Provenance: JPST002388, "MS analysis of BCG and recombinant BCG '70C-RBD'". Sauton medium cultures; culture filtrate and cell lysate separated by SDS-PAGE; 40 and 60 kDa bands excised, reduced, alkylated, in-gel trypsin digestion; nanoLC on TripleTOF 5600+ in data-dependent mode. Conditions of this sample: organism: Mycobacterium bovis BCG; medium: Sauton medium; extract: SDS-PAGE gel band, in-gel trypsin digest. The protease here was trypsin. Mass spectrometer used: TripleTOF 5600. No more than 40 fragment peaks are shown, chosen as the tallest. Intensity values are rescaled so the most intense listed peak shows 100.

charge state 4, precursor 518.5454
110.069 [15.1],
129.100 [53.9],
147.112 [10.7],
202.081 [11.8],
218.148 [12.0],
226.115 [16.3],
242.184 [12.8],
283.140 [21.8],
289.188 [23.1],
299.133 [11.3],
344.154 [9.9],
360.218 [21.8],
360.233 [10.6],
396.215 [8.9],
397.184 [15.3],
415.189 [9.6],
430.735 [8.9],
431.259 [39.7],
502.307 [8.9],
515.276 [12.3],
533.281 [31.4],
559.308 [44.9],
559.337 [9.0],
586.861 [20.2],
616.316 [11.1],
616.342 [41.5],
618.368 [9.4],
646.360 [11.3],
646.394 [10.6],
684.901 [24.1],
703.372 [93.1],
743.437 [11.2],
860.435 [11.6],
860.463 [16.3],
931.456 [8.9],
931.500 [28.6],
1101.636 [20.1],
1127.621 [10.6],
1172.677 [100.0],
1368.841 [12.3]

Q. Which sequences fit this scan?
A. LKPQGIHIVDAPVSGGAAAAAK
Estimated probability: 0.99

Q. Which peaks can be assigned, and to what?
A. imm. H 110.069; y1-H2O 129.100; y1 147.112; internal SGG 202.081; y2 218.148; internal PQ 226.115; b2 242.184; internal PQG 283.140; y3 289.188; y4 360.218; y5 431.259; y6 502.307; internal PQGIH 533.281; y7 559.308; y8 616.342; internal PQGIHI 646.360; b13++ 684.901; y9 703.372; b10 1101.636; b11 1172.677

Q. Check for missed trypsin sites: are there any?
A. Zero.

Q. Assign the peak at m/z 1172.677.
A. What appears at m/z 1172.677 is b11, namely the first 11 residues (LKPQGIHIVDA), charge 1+.

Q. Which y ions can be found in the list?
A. y1, y2, y3, y4, y5, y6, y7, y8 and y9.

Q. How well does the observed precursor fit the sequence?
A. Calculated m/z 518.5469 implies an error of -2.9 ppm.